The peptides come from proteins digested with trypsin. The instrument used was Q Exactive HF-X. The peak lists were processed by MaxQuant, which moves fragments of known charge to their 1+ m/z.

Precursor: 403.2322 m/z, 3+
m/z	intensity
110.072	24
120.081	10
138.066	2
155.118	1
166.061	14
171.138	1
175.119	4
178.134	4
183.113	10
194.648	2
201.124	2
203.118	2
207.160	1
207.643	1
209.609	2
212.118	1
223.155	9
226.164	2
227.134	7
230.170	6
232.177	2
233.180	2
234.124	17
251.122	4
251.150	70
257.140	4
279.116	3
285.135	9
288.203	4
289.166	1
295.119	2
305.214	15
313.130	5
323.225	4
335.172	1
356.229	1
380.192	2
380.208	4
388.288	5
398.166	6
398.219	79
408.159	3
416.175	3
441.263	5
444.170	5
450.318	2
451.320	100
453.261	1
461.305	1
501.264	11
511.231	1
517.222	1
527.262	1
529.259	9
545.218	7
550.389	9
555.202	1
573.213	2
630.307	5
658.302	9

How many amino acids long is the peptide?
Number of residues: 7.

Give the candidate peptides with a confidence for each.
LHFMEVK[TMTpro] 0.95

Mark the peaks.
110.07: immonium H | 120.08: immonium F | 223.16: a2 | 226.16: y1^2 | 251.12: internal FM-CO | 251.15: b2 | 257.14: internal HF-CO | 279.12: internal FM | 285.14: internal HF | 305.21: cleaved tag | 380.21: b3-H2O | 398.22: b3 | 408.16: internal FME | 416.18: internal HFM | 451.32: y1 | 501.26: a4 | 529.26: b4 | 545.22: internal HFME | 550.39: y2 | 630.31: a5 | 658.30: b5